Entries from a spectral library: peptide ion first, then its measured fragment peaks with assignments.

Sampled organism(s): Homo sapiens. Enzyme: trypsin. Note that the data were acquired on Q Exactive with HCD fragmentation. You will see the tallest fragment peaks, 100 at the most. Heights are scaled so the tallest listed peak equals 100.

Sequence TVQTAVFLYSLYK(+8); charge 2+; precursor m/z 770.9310
101.071 42 immonium Q
105.891 7
110.072 14
120.081 87 immonium F
133.060 10
136.076 32 immonium Y
137.117 16 y1-H2O
155.127 21 y1
157.097 9
159.092 7
173.129 100 a2
180.205 7
183.150 8
185.093 9
185.166 8
197.130 9
200.137 8
201.124 30 b2
212.103 15 QT-H2O internal
212.148 10
213.087 10
214.118 11
215.138 10
228.136 10
230.115 18 QT internal
233.165 18
235.109 8
242.151 8
244.092 9
252.222 7
254.151 10
263.104 22
276.134 20
283.139 10
285.156 36
297.157 9
318.188 15 y2
355.197 10
356.194 65
376.186 10
383.193 10
411.228 7
412.219 10 b4-H2O
415.280 11
463.055 8
503.259 17
518.308 13 y4
586.307 24
658.313 8
661.860 18 y11-H2O(2+)
681.366 20 y5
727.456 23
753.437 11
794.456 11 y6
839.934 10
887.465 9
941.529 35 y7
942.503 10
961.477 9
972.559 14
1036.520 11
1040.576 24 y8
1111.622 11 y9
1212.653 24 y10
1340.724 14 y11
Certainty: almost certain, 99%

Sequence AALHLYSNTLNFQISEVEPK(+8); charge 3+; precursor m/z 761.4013
101.071 17 immonium Q
110.072 24 immonium H
120.081 100 immonium F
130.086 9
136.076 35 immonium Y
137.116 23 y1-H2O
143.118 20
147.113 13
155.127 26 y1
157.134 43
159.091 10
165.103 9
167.021 8
169.098 8
169.134 11
171.113 20
175.121 8
181.139 14
185.128 19
197.128 9
199.181 19
201.125 10
211.145 10
215.139 12
216.099 9
217.082 11
226.119 10
228.135 11
229.119 10
230.115 8
234.124 11
242.156 9
252.180 56 y2
268.211 8
276.134 17
286.141 14
312.154 9
314.172 8
316.151 8 SEV internal
325.186 8
329.186 14
333.119 21
346.140 9
357.177 11
363.211 23 y3-H2O
374.207 11
381.219 11 y3
390.176 10 NFQ internal
393.225 10 b4
420.222 15
437.775 14
446.203 9
463.744 11
464.238 11
477.246 17 b9-H2O(2+)
480.292 11 y4
486.250 12 b9(2+)
506.308 20 b5
513.349 11
577.407 8
669.369 18 b6
696.366 41 y6
741.886 12
742.407 24
742.889 18
756.399 9 b7
790.461 17
798.928 12
809.451 41 y7
810.444 14
860.983 10
861.462 9
863.455 7
870.431 19 b8
871.449 9
874.554 29
875.554 31
877.420 8
881.462 8
910.507 14
920.475 10 y8-NH3
927.469 9
937.496 20 y8
953.476 22 b9-H2O
971.489 35 b9
977.490 15
1032.599 18
1033.608 21
1066.559 10 b10-H2O
1084.584 28 b10
1085.562 15
1121.566 8
1181.600 13 b11-NH3
1192.561 9
1198.619 38 b11
1199.607 17
1261.753 9
1385.709 8
1482.760 11
1483.743 17
Certainty: almost certain, 99%

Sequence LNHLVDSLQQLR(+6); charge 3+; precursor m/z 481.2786
101.006 8
101.071 22 immonium Q
104.053 8
110.072 42 immonium H
116.893 7
120.081 83
121.087 8
129.103 10
136.076 68
143.118 7
147.113 9
159.092 20
166.061 8
167.020 61
169.081 7
169.133 15
171.113 7
173.129 31
181.139 44 y1
187.144 17
191.118 9
197.128 7
201.124 35
212.150 7
213.160 7
215.139 15
217.010 6
227.177 8
233.165 28
235.144 45
251.151 14
252.109 8
261.162 11
263.139 16
266.668 12
267.148 7
275.177 8
277.197 8 y2-NH3
283.145 8
294.222 21 y2
347.182 8 b3-H2O
348.168 8 b3-NH3
349.205 9
365.194 48 b3
422.284 45 y3
424.230 10
455.889 9
478.278 22 b4
516.287 27
532.330 9 y4-H2O
533.312 66 y4-NH3
550.340 100 y4
552.272 14
553.317 26
554.222 8
561.272 11
577.344 13 b5
577.859 13
617.786 11
626.796 33
635.377 13
646.392 15 y5-NH3
647.390 31
686.416 9
700.385 68
702.365 66
753.090 9
759.254 11
761.391 18 b7-H2O
779.399 32 b7
783.513 8
863.451 11
872.339 12
1109.144 10
Certainty: almost certain, 99%

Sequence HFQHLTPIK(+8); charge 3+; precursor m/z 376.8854
101.004 3
105.365 3
110.072 100 immonium H
110.079 3
115.256 3
120.081 14 immonium F
129.103 8
130.066 3
130.087 5
131.118 4
136.076 7
137.104 45
137.117 42 y1-H2O
143.118 8
147.113 9
149.024 4
155.127 45 y1
165.102 3
166.061 3
168.737 3
171.114 5 TP-CO internal
171.138 21
173.129 6
175.119 5
181.140 4
183.149 30 PI-CO internal
185.165 13
187.144 5
199.107 5 TP internal
199.181 9
207.113 3
208.344 3
211.145 10 PI internal
221.104 4
223.155 5 HL-CO internal
234.133 4
251.151 10 HL internal
257.140 5 a2
261.167 7
261.632 28
268.213 5 y2
269.658 4
270.160 8
275.629 18 b4(2+)
278.192 11
280.912 10
285.135 12 b2
298.921 19
300.680 3
321.212 12
325.233 4
325.704 4
332.171 6 b5(2+)
358.067 5
359.694 6
360.680 15
364.233 3
365.266 18 y3
373.691 15 b6-H2O(2+)
382.696 39 b6(2+)
395.185 18 b3-H2O
403.703 3
408.220 5
409.211 4
413.193 15 b3
422.219 6 b7-H2O(2+)
431.224 10 b7(2+)
431.286 9
441.186 12
448.309 4
466.313 17 y4
492.296 3
510.341 4
522.258 11 a4
527.328 11
533.228 5 b4-NH3
538.308 13
539.310 31
544.365 10
550.253 26 b4
554.270 4
641.418 5
703.339 4
720.362 5
746.371 5 b6-H2O
759.834 4
764.378 4 b6
Certainty: almost certain, 99%

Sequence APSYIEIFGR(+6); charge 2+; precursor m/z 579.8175
101.071 7
102.055 4 immonium E
104.053 7
110.061 5
110.072 34
115.087 10
120.081 52 immonium F
127.087 4
129.103 8
136.076 64 immonium Y
137.103 5
137.117 7
141.102 46 a2
143.081 8
147.112 6
155.082 8
155.128 13
156.076 6
157.098 15 PS-CO internal
157.134 9
159.092 6
167.020 13
167.082 8 PS-H2O internal
169.098 34 b2
169.134 22
171.077 5
171.113 7
172.071 4
173.129 9
175.120 8
181.140 23 y1
183.149 17
185.092 30 PS internal
185.164 5
186.124 6
187.145 5
197.129 19
199.181 12
201.124 5
203.085 20
205.097 4 FG internal
211.144 17
212.103 7
213.160 6
214.118 5
215.140 11 IE-CO internal
217.136 7
219.147 4
223.109 13 SY-CO internal
228.134 5 a3
233.165 5
238.119 12 b3-H2O
238.161 7 y2
243.135 8 IE internal
249.160 13
251.103 8 SY internal
256.129 17 b3
296.197 7
320.201 5
324.128 5
330.145 15 PSY-H2O internal
344.743 11
348.155 15 PSY internal
359.173 5
368.200 6 y3-NH3
373.187 7
385.230 18 y3
391.198 11 a4
393.297 5
419.189 9 b4
433.240 5
456.266 5
461.237 5 PSYI internal
492.363 24
498.315 30 y4
502.333 5
504.279 9
535.789 4 y9-NH3(2+)
544.299 20 y9(2+)
591.427 10
606.306 5
627.357 72 y5
639.391 10
657.812 5
681.295 4
688.482 48
713.361 5
721.857 5
740.440 61 y6
770.427 4
841.549 5
902.479 5
903.498 44 y7
910.515 6
917.490 6
930.495 5
972.517 6
973.506 5 y8-NH3
990.537 100 y8
1087.580 8 y9
Certainty: almost certain, 99%